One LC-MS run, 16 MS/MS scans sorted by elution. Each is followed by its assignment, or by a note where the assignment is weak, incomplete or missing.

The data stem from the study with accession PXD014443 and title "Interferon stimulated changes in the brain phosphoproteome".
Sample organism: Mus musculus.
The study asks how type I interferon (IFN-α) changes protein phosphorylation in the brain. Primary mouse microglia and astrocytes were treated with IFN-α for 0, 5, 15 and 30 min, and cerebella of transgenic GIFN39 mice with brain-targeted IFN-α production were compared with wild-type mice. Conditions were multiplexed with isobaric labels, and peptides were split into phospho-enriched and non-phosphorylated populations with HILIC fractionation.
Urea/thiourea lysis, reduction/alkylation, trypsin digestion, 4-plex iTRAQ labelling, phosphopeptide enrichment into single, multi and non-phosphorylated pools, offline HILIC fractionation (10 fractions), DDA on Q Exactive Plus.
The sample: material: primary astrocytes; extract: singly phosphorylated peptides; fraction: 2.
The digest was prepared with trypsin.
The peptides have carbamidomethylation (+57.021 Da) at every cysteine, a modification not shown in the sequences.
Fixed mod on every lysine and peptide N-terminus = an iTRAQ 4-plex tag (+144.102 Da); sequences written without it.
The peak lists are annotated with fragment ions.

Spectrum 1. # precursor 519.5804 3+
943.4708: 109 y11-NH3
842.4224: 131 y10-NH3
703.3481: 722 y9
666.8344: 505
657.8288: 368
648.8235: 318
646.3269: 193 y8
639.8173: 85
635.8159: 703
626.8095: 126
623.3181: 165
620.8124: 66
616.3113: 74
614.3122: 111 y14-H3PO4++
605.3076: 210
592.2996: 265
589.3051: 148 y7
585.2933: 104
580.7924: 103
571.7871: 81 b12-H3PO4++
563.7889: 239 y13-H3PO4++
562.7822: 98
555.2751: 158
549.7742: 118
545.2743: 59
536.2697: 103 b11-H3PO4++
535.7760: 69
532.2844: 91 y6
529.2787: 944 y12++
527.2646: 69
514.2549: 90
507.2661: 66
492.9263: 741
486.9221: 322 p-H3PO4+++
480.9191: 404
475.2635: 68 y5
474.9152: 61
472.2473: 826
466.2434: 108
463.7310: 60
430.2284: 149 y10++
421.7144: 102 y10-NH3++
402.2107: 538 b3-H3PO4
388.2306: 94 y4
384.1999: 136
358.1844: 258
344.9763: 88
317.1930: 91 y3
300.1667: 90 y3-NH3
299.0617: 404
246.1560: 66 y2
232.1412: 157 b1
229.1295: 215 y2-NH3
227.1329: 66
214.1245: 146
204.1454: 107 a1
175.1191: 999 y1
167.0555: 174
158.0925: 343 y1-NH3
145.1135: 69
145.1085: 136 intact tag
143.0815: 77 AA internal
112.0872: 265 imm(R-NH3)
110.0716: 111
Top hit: STS(ph)PTRGGGGSAAAR
Confidence in the match: 99%
Other contenders: none in contention
Species: Mus musculus

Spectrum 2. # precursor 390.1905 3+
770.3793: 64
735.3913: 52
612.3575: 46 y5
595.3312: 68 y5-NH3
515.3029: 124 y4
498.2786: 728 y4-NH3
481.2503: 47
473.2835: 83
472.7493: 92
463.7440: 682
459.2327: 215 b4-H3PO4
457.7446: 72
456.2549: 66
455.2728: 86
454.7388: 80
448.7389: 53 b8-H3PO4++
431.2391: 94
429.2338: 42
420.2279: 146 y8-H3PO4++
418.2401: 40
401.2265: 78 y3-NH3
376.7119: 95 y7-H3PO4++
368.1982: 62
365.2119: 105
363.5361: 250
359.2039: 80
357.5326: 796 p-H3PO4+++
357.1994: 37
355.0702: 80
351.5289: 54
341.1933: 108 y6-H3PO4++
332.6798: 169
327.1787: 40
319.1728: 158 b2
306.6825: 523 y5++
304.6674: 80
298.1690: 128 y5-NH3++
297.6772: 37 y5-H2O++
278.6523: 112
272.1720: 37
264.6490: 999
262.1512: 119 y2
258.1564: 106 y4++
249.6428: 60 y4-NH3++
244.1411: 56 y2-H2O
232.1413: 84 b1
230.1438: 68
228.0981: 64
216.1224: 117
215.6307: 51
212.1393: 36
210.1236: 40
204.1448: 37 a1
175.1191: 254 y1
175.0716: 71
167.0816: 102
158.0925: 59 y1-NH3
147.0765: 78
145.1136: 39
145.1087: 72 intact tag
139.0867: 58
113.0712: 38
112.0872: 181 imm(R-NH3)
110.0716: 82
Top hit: SSAS(ph)PPRSR
Confidence in the match: 99%
Other contenders: none in contention
Species: Mus musculus

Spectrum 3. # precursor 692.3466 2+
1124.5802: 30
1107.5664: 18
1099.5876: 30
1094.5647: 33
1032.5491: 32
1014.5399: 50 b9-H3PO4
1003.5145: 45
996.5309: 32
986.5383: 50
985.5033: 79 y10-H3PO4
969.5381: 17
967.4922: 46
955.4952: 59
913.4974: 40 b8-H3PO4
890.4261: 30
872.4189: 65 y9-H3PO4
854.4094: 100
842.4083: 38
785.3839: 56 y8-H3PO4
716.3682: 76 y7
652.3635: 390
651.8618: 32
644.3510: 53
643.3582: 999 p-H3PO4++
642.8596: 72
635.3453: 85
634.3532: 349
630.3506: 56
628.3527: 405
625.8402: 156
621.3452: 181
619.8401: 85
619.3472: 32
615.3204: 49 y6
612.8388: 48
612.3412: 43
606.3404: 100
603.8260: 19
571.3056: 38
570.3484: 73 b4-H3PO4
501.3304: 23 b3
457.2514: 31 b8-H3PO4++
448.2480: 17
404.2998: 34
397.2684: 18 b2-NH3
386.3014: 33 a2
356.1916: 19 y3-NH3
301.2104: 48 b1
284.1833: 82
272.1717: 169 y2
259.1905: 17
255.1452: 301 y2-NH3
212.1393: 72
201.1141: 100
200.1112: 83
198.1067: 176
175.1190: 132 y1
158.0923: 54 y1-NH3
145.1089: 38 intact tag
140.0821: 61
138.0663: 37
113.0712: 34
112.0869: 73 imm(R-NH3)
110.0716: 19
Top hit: RLSS(ph)TGGQTPR
Confidence in the match: 95%
Other contenders: none in contention
Species: Mus musculus

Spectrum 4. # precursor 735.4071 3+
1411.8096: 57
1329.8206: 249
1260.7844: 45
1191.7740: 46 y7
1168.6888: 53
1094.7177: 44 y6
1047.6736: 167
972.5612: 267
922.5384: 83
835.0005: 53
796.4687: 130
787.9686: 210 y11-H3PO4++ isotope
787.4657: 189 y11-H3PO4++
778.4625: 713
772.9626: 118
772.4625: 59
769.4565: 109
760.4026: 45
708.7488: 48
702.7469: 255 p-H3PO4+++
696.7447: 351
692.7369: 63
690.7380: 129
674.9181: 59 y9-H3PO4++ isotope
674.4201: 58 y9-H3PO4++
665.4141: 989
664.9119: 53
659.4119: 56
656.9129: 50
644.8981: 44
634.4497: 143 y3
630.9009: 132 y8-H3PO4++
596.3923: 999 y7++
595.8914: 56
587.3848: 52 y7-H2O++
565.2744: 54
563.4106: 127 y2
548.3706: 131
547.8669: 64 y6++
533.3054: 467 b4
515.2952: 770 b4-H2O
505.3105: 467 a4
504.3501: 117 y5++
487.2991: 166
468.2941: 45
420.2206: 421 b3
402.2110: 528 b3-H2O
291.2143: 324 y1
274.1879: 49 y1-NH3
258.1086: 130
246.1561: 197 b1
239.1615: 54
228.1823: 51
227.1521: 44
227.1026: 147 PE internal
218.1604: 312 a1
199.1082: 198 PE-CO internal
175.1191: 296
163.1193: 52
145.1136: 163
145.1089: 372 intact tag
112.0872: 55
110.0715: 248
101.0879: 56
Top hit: TSSLPESS(ph)PSKTAKK
Confidence in the match: 95%
Other contenders: none in contention
Species: Mus musculus

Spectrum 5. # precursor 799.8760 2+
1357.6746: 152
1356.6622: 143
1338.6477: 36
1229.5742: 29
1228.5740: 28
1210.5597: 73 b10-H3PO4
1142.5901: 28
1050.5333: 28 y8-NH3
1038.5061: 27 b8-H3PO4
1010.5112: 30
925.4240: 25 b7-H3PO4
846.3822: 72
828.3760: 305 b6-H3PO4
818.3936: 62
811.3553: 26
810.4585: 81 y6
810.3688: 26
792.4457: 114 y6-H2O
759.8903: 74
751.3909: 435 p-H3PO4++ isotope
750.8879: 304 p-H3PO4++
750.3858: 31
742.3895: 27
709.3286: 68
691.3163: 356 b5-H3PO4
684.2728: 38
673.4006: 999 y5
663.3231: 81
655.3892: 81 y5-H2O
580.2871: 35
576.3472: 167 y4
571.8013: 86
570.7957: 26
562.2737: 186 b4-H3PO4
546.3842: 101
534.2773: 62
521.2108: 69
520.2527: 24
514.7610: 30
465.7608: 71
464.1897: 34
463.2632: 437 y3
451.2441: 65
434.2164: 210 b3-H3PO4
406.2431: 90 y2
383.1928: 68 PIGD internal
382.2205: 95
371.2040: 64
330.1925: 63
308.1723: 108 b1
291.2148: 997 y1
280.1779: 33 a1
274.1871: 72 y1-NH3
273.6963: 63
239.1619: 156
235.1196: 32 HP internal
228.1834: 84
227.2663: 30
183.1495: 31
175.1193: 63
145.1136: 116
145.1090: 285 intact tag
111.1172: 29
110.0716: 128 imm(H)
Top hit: YGS(ph)QEHPIGDK
Confidence in the match: 99%
Other contenders: none in contention
Species: Mus musculus

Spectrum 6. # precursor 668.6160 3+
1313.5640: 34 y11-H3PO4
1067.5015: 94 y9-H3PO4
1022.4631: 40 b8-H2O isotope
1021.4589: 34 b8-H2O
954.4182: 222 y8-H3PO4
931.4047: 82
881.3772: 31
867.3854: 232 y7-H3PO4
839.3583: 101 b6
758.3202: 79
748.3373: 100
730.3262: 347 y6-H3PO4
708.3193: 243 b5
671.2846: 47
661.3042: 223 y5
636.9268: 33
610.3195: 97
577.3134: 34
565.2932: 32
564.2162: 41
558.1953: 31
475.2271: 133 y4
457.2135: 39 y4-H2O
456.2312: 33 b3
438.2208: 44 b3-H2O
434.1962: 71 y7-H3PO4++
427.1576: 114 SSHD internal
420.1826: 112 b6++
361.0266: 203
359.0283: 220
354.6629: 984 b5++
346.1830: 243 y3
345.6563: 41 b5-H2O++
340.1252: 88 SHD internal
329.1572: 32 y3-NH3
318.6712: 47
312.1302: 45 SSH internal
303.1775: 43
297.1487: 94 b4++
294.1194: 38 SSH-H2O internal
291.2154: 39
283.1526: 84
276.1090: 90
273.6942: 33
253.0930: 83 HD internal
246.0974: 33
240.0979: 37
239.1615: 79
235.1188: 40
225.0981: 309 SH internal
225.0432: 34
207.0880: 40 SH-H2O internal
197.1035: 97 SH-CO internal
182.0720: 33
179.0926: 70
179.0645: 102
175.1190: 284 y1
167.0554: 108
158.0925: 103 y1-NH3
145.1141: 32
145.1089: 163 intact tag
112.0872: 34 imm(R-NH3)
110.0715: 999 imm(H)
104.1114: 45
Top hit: HSSHDMLSHS(ph)WEGNR
Confidence in the match: 95%
Other contenders: none in contention
Species: Mus musculus

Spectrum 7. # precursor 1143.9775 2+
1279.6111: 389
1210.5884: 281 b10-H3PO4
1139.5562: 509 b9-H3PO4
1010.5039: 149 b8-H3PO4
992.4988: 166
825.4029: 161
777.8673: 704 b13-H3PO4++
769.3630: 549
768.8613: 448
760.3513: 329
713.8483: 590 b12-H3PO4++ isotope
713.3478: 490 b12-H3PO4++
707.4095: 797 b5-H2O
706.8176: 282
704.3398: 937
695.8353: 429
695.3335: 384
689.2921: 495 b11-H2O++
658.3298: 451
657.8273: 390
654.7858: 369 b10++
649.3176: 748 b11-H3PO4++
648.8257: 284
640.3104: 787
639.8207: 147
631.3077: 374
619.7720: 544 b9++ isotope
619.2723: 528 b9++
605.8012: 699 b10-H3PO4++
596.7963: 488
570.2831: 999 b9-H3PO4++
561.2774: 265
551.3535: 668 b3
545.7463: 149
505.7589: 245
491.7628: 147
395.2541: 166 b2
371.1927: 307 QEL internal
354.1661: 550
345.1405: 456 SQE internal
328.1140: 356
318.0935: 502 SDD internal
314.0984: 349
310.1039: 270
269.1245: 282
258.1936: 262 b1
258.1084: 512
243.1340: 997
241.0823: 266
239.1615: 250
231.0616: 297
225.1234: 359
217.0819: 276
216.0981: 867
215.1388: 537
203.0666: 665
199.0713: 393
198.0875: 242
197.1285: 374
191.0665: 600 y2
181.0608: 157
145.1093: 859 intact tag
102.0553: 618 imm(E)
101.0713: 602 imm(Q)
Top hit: IHRSSSS(ph)EEASQELESDDG
Confidence in the match: 35%
Other contenders: IHRSSS(ph)SEEASQELESDDG (prob. 25%); IHRSS(ph)SSEEASQELESDDG (prob. 25%); IHRS(ph)SSSEEASQELESDDG (prob. 10%)
Same sequence; the site is what is uncertain.
Species: Mus musculus

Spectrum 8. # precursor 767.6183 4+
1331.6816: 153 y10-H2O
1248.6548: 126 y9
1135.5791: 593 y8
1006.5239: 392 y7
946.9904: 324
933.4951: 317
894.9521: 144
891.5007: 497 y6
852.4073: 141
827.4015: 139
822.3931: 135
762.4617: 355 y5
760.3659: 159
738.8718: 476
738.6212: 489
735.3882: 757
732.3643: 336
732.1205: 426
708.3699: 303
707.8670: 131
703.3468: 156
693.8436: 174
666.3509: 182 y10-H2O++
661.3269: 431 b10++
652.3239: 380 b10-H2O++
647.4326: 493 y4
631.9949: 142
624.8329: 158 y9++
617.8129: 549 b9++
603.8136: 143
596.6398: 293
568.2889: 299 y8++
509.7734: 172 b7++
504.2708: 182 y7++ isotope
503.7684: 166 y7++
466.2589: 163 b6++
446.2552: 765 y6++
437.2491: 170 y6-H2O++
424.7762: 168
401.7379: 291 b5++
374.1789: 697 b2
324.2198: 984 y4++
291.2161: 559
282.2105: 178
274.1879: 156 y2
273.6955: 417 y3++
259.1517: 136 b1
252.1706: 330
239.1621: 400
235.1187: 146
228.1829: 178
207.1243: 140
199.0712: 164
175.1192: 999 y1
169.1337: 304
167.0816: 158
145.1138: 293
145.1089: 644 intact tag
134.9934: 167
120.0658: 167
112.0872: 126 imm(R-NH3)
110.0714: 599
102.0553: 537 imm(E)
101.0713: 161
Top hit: NDGVKESSEST(ph)NTTIEDEDTKVR selected as M+1
Confidence in the match: 90%
Other contenders: none in contention

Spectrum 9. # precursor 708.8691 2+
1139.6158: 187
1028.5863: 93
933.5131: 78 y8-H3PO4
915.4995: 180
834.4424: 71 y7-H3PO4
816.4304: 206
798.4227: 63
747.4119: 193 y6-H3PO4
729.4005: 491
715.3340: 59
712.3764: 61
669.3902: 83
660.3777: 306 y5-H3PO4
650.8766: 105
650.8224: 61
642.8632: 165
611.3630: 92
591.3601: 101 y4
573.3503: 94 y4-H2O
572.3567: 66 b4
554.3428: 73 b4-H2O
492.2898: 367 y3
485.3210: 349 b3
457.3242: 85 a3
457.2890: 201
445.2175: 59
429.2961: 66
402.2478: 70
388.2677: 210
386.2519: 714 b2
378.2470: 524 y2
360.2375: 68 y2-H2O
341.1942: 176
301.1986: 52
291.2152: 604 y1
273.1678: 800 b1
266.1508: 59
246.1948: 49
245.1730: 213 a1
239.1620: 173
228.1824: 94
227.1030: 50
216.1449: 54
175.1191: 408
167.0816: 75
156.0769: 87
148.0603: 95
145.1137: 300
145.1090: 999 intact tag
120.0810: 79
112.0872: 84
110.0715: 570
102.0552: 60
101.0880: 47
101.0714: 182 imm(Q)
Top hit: QLVSSS(ph)VNSK
Confidence in the match: 85%
Other contenders: QLVSS(ph)SVNSK (prob. 15%)
Same sequence; the site is what is uncertain.
Species: Mus musculus

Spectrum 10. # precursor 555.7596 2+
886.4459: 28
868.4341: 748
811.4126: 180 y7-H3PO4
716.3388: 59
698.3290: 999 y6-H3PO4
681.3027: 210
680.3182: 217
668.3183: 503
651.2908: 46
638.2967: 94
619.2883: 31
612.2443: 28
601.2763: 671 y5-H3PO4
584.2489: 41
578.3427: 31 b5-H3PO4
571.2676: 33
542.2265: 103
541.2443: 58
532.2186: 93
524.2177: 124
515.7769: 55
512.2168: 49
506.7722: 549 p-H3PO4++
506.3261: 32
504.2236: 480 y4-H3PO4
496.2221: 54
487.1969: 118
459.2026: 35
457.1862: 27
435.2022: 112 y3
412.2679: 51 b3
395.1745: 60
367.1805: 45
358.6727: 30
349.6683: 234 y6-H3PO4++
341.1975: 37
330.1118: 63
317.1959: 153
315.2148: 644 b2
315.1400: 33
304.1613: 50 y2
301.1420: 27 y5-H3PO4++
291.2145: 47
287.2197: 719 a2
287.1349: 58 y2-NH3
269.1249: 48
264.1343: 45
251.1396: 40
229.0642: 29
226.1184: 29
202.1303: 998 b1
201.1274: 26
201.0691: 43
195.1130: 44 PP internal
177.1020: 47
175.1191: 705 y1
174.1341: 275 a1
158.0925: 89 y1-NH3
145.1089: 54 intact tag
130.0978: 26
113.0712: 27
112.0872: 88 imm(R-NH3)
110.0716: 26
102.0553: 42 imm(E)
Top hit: GLPPS(ph)MER
Confidence in the match: 99%
Other contenders: none in contention

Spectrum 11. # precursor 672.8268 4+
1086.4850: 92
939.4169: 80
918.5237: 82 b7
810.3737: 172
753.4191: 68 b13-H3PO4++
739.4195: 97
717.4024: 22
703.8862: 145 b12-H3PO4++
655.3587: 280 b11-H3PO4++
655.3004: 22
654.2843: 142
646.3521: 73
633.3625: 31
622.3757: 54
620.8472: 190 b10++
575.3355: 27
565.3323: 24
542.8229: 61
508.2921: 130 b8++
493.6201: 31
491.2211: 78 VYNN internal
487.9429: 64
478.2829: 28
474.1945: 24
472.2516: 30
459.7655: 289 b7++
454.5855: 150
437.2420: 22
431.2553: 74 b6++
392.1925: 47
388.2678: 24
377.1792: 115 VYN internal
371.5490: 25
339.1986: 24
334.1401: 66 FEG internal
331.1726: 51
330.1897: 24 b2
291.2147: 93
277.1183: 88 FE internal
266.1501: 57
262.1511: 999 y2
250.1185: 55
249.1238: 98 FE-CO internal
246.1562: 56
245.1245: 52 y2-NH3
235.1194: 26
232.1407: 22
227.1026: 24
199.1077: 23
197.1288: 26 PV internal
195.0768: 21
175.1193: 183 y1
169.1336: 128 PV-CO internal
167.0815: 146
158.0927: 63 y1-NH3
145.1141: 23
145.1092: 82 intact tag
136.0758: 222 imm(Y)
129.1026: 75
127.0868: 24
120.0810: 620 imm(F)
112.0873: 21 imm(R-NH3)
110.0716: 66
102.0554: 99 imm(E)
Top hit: GQTTGKGPPQS(ph)PVFEGVYNNSR
Confidence in the match: 90%
Other contenders: none in contention
Species: Mus musculus

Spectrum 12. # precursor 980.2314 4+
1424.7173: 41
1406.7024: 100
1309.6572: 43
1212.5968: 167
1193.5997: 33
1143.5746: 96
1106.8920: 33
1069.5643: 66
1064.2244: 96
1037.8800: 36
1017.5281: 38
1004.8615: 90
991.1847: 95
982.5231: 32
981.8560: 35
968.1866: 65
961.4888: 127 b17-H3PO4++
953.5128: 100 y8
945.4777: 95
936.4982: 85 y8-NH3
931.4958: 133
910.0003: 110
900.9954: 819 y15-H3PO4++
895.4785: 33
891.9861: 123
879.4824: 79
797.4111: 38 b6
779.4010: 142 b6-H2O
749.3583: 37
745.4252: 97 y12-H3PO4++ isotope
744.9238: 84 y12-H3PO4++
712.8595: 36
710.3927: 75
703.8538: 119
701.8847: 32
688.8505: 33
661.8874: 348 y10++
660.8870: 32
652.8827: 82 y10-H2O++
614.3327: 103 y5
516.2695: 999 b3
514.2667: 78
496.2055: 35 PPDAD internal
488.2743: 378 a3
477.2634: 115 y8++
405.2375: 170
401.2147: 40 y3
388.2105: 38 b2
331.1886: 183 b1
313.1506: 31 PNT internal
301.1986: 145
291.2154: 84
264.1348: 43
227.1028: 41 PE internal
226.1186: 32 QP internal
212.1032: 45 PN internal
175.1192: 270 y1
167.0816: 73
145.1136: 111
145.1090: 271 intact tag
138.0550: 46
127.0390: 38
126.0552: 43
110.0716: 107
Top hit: WGQPPSPT(ph)PVPRPPDADPNTPS(ph)PKPLEGRPER
Confidence in the match: 55%
Other contenders: WGQPPS(ph)PTPVPRPPDADPNTPS(ph)PKPLEGRPER (prob. 30%)
Same sequence; the site is what is uncertain.
Species: Mus musculus

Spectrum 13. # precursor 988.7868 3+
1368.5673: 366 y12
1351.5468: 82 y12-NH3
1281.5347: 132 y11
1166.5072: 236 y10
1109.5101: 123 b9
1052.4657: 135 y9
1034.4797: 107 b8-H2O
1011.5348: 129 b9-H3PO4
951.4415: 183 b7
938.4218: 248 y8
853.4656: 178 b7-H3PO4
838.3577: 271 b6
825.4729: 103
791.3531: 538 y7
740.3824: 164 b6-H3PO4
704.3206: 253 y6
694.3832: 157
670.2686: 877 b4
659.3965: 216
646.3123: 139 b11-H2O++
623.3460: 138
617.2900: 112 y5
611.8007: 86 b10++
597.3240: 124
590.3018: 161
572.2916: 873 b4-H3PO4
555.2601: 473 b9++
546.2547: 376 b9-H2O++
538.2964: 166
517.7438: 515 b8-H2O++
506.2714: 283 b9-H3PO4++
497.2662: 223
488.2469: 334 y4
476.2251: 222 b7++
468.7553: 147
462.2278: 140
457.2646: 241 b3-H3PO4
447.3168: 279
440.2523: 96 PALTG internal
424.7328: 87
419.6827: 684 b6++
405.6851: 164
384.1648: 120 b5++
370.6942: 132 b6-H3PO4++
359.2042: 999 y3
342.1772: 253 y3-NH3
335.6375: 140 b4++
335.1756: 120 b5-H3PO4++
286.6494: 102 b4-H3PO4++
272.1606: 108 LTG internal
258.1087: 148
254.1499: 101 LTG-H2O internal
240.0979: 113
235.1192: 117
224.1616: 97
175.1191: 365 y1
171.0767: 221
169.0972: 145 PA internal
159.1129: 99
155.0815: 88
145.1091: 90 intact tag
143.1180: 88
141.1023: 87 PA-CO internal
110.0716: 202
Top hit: RS(ph)SDPALTGLSTSVSDNNFSSEEPSR
Confidence in the match: 60%
Other contenders: RSS(ph)DPALTGLSTSVSDNNFSSEEPSR (prob. 40%)
Same sequence; the site is what is uncertain.
Species: Mus musculus

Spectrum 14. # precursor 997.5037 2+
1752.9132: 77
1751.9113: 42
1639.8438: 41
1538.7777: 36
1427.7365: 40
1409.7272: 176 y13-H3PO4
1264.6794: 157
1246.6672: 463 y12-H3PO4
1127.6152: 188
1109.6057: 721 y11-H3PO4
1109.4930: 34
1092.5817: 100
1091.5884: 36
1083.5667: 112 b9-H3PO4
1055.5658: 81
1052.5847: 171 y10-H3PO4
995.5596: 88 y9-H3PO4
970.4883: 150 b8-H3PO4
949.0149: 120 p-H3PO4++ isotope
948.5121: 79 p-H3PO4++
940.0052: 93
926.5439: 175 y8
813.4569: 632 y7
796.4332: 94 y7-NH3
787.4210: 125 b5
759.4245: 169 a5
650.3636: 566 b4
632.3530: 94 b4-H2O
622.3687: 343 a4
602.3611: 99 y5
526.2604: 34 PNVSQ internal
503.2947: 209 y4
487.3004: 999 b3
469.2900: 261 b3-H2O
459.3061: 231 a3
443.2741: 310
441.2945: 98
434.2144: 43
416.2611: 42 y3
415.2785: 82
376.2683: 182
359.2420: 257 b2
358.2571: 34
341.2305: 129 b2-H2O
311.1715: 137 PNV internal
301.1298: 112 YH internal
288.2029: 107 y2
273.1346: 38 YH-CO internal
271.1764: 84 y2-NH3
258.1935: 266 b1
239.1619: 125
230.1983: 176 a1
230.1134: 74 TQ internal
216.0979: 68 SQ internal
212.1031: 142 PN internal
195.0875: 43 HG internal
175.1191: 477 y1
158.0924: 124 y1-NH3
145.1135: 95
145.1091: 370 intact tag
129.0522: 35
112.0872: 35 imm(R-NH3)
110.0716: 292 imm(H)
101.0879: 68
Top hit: LTQYHGGS(ph)LPNVSQLR
Confidence in the match: 99%
Other contenders: none in contention
Species: Mus musculus

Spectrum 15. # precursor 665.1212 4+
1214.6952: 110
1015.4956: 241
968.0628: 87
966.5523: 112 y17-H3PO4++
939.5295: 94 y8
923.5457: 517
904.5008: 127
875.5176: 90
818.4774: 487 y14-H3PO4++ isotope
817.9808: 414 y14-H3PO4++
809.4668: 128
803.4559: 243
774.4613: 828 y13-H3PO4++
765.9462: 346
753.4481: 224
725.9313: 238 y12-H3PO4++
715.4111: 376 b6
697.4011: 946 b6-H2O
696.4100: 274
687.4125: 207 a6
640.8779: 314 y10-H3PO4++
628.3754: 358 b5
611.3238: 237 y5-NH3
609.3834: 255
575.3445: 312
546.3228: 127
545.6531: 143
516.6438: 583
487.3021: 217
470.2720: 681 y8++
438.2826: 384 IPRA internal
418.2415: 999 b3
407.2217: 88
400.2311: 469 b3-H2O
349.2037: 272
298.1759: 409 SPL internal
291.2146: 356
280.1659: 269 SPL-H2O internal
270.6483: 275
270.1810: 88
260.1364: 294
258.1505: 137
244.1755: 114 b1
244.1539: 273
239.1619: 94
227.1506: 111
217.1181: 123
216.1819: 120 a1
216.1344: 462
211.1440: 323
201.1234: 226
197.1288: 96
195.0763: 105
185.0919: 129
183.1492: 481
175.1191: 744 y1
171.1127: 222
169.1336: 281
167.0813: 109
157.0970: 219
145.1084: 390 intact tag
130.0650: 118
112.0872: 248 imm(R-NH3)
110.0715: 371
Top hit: VSSPLSPLSPGIKS(ph)PTIPRAER
Confidence in the match: 90%
Other contenders: none in contention
Species: Mus musculus

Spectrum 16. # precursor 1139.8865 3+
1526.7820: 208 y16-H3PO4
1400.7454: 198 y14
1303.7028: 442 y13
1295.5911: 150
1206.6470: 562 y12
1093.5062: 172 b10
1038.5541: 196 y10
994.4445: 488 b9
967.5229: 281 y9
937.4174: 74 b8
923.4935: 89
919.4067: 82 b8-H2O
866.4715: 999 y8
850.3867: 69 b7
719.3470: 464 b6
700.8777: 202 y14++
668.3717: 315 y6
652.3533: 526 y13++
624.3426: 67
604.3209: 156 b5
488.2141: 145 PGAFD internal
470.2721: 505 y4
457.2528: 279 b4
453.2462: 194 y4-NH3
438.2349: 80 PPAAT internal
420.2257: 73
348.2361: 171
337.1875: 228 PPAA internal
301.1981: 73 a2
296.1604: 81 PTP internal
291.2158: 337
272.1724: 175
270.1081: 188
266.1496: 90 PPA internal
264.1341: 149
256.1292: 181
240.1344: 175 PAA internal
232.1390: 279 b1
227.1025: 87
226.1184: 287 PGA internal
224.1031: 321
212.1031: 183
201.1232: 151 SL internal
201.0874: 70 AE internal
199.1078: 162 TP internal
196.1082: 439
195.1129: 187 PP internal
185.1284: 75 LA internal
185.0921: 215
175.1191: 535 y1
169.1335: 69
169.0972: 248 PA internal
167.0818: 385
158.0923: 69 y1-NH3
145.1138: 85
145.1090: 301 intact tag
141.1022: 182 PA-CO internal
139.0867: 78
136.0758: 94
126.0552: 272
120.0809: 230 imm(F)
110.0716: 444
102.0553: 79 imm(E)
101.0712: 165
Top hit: SPGAFDMSGVGGSLAESVGS(ph)PPPAATPTPTPPTR
Confidence in the match: 75%
Other contenders: SPGAFDMSGVGGS(ph)LAESVGSPPPAATPTPTPPTR (prob. 10%)
Same sequence; the site is what is uncertain.
Species: Mus musculus